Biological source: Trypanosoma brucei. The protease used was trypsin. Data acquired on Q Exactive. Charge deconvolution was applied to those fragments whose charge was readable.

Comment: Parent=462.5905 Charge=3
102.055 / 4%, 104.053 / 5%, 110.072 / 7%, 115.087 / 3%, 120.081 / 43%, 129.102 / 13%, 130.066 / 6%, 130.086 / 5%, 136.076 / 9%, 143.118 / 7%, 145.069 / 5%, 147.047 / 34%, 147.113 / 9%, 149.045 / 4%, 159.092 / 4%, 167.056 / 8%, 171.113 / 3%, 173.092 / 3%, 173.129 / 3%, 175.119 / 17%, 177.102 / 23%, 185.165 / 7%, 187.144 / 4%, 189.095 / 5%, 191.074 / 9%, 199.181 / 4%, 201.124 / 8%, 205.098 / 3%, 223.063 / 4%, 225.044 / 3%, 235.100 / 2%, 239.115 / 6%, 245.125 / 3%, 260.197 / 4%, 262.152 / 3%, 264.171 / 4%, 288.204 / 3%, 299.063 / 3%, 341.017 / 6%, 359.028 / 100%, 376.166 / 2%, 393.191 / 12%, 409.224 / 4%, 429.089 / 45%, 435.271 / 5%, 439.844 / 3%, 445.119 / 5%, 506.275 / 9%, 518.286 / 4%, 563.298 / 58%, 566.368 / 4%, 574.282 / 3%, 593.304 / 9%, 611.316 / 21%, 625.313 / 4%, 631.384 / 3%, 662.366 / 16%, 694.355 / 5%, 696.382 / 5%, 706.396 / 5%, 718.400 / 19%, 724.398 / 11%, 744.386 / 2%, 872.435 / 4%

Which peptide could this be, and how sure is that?
THTTLGIVGLMSR
Estimated confidence: secure

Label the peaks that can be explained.
Imm-M at 104.053, Imm-H at 110.072, y1 at 175.119, b2 at 239.115, y2-NH3 at 245.125, y2 at 262.152, y3-NH3 at 376.166, y3 at 393.191, y4 at 506.275, y5 at 563.298, b6-H2O at 593.304, b6 at 611.316, y6 at 662.366, b7-H2O at 706.396, b7 at 724.398

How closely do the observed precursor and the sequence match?
The expected m/z is 462.5905, making the error 0.0 ppm.

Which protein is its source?
Kinesin-like protein (Tb09.211.1400, Q38E15), residues 147 to 159.

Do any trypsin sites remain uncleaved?
No missed cleavages.